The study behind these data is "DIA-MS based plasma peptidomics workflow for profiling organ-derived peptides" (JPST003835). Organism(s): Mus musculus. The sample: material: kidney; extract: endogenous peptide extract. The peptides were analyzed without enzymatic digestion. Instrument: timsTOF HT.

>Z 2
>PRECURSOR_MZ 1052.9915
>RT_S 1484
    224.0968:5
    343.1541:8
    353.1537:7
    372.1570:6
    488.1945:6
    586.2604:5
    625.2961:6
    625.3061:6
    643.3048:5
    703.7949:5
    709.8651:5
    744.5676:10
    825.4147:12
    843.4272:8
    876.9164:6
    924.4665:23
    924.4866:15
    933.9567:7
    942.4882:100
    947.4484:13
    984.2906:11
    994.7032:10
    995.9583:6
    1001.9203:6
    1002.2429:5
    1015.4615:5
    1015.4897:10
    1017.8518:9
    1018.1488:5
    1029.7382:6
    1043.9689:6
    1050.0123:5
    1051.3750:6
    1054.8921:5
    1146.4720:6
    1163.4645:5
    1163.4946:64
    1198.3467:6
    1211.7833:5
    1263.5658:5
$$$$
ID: GPSVSSQVTVPENVENQNYG - 60% / something else - 40%
Measured neutral mass: 2103.968 Da
Peak labels: b7-H2O = 625.2961; b7 = 643.3048; b9-H2O = 825.4147; b9 = 843.4272; b10-H2O = 924.4866; b10 = 942.4882; parent-H2O²⁺ = 1043.9689; y10-NH3 = 1146.4720; y10 = 1163.4946